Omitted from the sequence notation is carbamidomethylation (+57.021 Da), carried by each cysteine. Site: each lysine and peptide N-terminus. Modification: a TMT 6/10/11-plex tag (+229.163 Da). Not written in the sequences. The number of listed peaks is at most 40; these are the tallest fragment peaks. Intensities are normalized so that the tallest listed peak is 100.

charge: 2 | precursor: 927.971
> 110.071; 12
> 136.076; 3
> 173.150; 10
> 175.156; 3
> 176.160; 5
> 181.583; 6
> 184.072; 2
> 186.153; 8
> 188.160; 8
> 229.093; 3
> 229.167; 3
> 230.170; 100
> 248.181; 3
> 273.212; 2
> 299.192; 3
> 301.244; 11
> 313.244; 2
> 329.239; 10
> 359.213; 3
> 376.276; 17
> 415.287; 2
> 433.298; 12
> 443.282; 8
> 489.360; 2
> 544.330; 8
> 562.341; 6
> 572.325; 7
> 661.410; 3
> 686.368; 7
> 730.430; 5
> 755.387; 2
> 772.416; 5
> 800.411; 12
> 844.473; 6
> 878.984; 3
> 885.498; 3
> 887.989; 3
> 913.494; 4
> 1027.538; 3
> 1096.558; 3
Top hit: VNENNINS[+79.9663]VEGK (prob. 99%)
Monoisotopic mass: 1853.9290 Da | Matched intensity: 74% | Bond coverage: 11 of 11 | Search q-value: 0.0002 | From protein: Protein kinase domain-containing protein (PF3D7_1112100, Q8IIP2) | Taxon: Plasmodium falciparum | Precursor neutral mass: 1853.927 Da | Residues whose order the peaks leave open: none
Annotated peaks:
230.170 whole tag
301.244 a1
329.239 b1
376.276 y1
415.287 a2
433.298 y2
443.282 b2
544.330 a3
562.341 y3
572.325 b3
661.410 y4
686.368 b4
730.430 y5-H3PO4
772.416 a5
800.411 b5
844.473 y6-H3PO4
878.984 prec-H3PO4^2
885.498 a6
913.494 b6
1027.538 b7
1096.558 b8-H3PO4

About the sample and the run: The origin of the sample is Plasmodium falciparum 3D7. Sample details: strain: 3D7 DiCre PP7-HA:loxP; material: schizonts (saponin-lysed parasite pellet); medium: RPMI 1640 with Albumax II in human erythrocytes; extract: SMOAC phosphopeptide enrichment, basic reversed-phase fractionation; tmt channels: vehicle (DMSO) vs rapamycin-induced PP7 disruption, 5 each; fraction: fraction 4. The sample was digested using trypsin. Mass spectrometer Orbitrap Eclipse, fragmentation HCD.